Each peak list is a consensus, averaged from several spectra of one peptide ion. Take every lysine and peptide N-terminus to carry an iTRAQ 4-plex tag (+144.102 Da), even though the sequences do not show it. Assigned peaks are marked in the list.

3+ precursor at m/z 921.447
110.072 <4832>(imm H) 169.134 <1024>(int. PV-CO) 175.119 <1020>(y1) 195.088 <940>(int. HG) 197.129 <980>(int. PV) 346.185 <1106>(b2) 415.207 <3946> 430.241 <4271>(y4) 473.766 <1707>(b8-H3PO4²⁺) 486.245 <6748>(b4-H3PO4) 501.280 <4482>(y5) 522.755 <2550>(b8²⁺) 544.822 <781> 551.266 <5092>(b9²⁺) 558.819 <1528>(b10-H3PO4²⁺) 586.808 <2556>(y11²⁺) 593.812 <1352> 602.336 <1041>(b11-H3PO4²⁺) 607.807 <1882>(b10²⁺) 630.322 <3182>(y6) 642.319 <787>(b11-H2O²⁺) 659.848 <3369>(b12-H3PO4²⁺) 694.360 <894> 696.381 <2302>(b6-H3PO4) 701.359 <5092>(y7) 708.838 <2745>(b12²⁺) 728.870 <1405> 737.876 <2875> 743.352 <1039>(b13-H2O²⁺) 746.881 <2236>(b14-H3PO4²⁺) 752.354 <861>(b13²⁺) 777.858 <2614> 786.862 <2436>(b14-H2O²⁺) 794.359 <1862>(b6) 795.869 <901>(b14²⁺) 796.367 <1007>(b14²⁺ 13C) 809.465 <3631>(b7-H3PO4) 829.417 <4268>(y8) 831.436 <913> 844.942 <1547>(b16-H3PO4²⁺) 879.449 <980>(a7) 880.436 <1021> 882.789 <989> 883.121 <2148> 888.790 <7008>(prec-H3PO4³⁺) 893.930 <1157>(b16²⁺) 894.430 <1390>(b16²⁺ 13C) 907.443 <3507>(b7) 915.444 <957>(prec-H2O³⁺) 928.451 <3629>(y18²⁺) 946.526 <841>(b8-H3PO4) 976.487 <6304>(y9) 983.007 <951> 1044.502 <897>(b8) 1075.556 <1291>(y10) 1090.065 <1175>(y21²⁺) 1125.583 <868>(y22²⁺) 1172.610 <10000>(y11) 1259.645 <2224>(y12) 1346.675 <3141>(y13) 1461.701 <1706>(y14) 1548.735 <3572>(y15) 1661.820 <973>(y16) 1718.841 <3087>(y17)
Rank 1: SNS[Phospho]APLIHGLSDSSPVFQAEAPSAR, probability 0.60; S[Phospho]NSAPLIHGLSDSSPVFQAEAPSAR, probability 0.35
Positional isomers that this scan does not fully resolve.
From protein: P2R1A-PPP2R2A-interacting phosphatase regulator 1 (Pabir1, Q9DB52)

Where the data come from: The sample was prepared from Mus musculus. How were the ions fragmented? By HCD.